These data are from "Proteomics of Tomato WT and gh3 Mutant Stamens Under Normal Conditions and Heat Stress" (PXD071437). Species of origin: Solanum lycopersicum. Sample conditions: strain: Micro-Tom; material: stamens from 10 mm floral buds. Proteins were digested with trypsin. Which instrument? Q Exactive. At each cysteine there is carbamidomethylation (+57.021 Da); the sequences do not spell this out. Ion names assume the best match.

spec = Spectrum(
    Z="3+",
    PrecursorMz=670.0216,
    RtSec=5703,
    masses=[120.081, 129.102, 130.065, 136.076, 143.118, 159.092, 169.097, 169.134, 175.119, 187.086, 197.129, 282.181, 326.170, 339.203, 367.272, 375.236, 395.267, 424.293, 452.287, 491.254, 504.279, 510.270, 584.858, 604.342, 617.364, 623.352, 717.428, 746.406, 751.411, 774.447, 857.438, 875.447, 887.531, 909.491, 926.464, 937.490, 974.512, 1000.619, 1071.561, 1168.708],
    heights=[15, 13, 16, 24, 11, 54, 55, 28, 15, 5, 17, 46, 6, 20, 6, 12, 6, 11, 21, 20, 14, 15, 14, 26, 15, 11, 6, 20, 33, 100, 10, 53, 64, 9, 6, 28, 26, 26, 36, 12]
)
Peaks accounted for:
y1	175.119
y3	375.236
y4	504.279
y5	617.364
y6	746.406
y7	875.447
y8	974.512
y9	1071.561
b5	510.270
b6	623.352
b7	751.411
b8	937.490
y7-18	857.438
a8	909.491
internal PVE	326.170
immonium W	159.092
Candidate: TGTHLLQWPVEEIESLR (very high, 99%)
Chemical formula: C90H142N24O28; Theoretical neutral mass: 2007.0425 Da; Mass error: +0.2 ppm; Intensity explained: 39%; Bond coverage: 11 of 16